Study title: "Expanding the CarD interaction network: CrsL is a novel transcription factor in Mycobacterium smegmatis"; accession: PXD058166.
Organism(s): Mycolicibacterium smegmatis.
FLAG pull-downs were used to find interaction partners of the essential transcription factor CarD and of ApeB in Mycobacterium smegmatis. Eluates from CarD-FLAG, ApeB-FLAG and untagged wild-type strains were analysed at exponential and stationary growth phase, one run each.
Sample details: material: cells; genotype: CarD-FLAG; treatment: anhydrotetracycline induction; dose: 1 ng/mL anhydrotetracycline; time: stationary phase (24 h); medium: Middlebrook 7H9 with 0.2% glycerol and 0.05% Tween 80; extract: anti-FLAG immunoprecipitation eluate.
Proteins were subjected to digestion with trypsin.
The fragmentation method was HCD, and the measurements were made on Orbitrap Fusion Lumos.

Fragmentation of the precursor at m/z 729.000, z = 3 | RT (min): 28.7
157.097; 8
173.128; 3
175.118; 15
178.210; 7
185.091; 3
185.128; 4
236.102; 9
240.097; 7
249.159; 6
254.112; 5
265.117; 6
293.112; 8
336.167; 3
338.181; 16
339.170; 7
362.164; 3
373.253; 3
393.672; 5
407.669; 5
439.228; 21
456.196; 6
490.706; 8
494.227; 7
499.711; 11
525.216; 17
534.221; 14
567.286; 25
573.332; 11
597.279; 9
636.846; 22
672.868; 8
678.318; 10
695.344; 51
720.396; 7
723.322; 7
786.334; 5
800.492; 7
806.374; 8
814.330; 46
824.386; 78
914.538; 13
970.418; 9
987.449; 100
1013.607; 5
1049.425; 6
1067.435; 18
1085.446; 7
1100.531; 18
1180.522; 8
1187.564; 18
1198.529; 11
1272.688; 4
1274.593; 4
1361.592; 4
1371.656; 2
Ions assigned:
  175.118 y1 +R
  338.181 y2 +Y
  439.228 y3 +T
  567.286 y4 +Q
  695.344 y5 +Q
  824.386 y6 +E
  987.449 y7 +Y
  494.227 y7 2+
  1100.531 y8 +L
  1187.564 y9 +S
  1274.593 y10 +S
  1371.656 y11 +P
  597.279 b5
  814.330 b7 +GC[Carbamidomethyl]
  407.669 b7 2+
  456.196 b8 2+ +P
  499.711 b9 2+ +S
  1085.446 b10 +S
  1198.529 b11 +L
  1361.592 b12 +Y
  678.318 y5-NH3
  339.170 y5-H2O 2+
  806.374 y6-H2O
  970.418 y7-NH3
  786.334 y13-NH3 2+
  490.706 b9-H2O 2+
  1067.435 b10-H2O
  534.221 b10-H2O 2+
  1180.522 b11-H2O
  723.322 precursor-NH3 3+
  157.097 internal PS-CO
  185.091 internal PS
  265.117 internal TY
  293.112 internal YE
Candidate: VC[Carbamidomethyl]SHLGC[Carbamidomethyl]PSSLYEQQTYR, 99%
Modifications: carbamidomethylation on C2 and carbamidomethylation on C7; Monoisotopic mass: 2183.9728 Da; Intensity explained: 79%; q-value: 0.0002; Measured neutral mass: 2183.978 Da
Likely co-fragmented peptide: LASGDVNKVAEVVR, 2+, precursor 728.91. Ions: b2 185.128, y3 373.253, y5 573.332, y7 800.492, y8 914.538, y9 1013.607, y12 1272.688